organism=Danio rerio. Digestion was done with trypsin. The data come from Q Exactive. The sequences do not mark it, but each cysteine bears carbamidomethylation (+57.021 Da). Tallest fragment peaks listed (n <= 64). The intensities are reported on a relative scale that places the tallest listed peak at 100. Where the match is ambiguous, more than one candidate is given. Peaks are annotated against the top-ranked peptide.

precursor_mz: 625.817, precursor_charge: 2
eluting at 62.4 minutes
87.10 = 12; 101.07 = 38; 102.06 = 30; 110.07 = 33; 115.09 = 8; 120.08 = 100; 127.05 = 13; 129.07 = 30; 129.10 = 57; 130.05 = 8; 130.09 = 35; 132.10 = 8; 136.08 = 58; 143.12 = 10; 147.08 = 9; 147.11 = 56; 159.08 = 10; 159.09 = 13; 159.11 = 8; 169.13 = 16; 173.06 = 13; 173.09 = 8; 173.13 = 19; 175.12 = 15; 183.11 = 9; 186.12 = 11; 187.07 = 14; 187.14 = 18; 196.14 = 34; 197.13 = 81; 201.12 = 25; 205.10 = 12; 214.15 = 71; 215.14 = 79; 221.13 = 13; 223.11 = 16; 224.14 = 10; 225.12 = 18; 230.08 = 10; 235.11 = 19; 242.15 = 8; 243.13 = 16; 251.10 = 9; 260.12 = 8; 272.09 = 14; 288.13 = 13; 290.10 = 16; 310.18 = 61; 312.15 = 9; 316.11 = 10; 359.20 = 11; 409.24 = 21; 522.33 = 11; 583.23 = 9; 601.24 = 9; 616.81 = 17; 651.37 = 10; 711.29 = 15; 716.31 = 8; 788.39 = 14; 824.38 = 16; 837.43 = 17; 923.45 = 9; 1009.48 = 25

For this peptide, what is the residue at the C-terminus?
That is lysine (K).

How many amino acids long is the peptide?
Residues: 11.

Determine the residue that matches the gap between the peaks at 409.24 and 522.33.
The residue mass of leucine or isoleucine (L/I) is 113.08, which matches the gap of 113.09.

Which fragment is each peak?
101.07 a1
102.06 immonium E
129.10 y1-H2O
130.09 y1-NH3
136.08 immonium Y
147.11 y1
214.15 a2
224.14 b2-H2O
225.12 b2-NH3
230.08 int(GDG)
242.15 b2
310.18 y2
316.11 int(GEE)
409.24 y3
522.33 y4
583.23 b6-NH3
616.81 p-H2O²⁺
651.37 y5
711.29 b7-H2O
824.38 b8-H2O
837.43 y7
923.45 b9-H2O
1009.48 y9

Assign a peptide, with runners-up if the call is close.
QIGDGEEIVYK
Match probability: 99%

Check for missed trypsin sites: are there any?
No site was missed.

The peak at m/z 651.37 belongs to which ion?
m/z 651.37 represents y5, namely the last 5 residues (EIVYK), charge 1+.

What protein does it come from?
Lamin-B2 (lmnb2, B3DFN3), residues 472 to 482.

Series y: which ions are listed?
y1, y2, y3, y4, y5, y7 and y9.